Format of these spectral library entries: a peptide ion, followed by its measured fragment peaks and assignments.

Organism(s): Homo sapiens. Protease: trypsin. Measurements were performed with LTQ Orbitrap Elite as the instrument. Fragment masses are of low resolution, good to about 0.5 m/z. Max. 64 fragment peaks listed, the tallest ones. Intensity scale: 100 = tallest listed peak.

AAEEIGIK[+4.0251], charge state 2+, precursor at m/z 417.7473
133.0 2
134.0 2
143.0 15 b2
151.0 3 y1
157.1 2
166.0 1
171.0 1
175.0 2
181.1 3
183.0 2
185.1 3
187.1 2
201.0 4
213.1 2
214.1 1
215.1 2
229.1 6
230.0 1
233.1 10
234.1 5
235.1 3
243.1 3
260.1 4
261.1 7
262.1 4
272.1 5 b3
321.2 11 y3
330.1 5
331.0 15
346.7 6 y6++
382.2 9 y7++
391.3 9
399.4 12
400.3 9
405.1 9
406.1 10
408.3 100 parent-H2O++
410.8 15
458.0 5
501.5 6
506.2 4
509.5 7
510.5 24
512.2 5
514.2 4 b5
563.4 14 y5
568.0 17
571.2 13 b6
572.3 19
573.3 7
574.3 10
588.4 6
620.4 5
622.3 3
632.3 3
649.4 5
684.3 8 b7
689.4 5
690.4 19
691.4 11
692.4 74 y6
693.3 4 y6 13C
761.4 1
763.4 4 y7
Estimated probability: 99%